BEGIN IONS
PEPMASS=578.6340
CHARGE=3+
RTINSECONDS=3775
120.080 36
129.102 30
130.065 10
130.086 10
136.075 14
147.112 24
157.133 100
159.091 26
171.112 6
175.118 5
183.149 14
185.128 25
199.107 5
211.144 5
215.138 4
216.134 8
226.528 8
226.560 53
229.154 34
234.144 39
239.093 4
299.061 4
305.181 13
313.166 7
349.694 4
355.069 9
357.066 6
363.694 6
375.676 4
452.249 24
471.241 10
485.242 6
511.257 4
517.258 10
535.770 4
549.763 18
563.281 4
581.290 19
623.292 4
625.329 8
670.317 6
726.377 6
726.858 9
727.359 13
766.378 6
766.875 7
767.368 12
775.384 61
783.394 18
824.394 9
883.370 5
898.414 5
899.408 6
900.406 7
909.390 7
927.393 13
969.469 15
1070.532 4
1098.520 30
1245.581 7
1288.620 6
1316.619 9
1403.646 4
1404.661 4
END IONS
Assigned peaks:
120.080 → imm F
129.102 → y1-H2O
130.086 → y1-NH3
147.112 → y1
157.133 → a2
159.091 → imm W
183.149 → internal LP-CO
185.128 → b2
211.144 → internal LP
216.134 → y2-H2O
234.144 → y2
305.181 → y3
375.676 → y6-NH3^2
452.249 → y4
517.258 → y13^3
563.281 → y5-H2O
581.290 → y5
625.329 → internal PIREE
670.317 → y11^2
726.377 → internal PIREET
726.858 → y12^2
727.359 → y12^2 M+1
766.378 → y13-H2O^2
766.875 → y13-NH3^2
767.368 → y6
775.384 → y13^2
824.394 → y7
ID: ALPIREETGWEFASK
Confidence: 99%
Runners-up: none close
Mass error: +1.0 ppm; Bonds covered: 10 of 14; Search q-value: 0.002; Neutral mass: 1732.880 Da; Termini: one end was not made by the enzyme; Order taken from the database: A1-L2, R5-T8

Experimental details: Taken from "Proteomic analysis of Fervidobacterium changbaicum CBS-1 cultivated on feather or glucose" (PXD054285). The specimen is from Fervidobacterium changbaicum. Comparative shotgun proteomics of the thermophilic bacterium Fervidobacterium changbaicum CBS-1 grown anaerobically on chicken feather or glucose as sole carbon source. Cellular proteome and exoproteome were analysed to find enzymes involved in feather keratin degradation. Conditions of this sample: strain: CBS-1; genome: CP026721. The proteins had been digested by trypsin. The spectra were recorded on Orbitrap Exploris 480.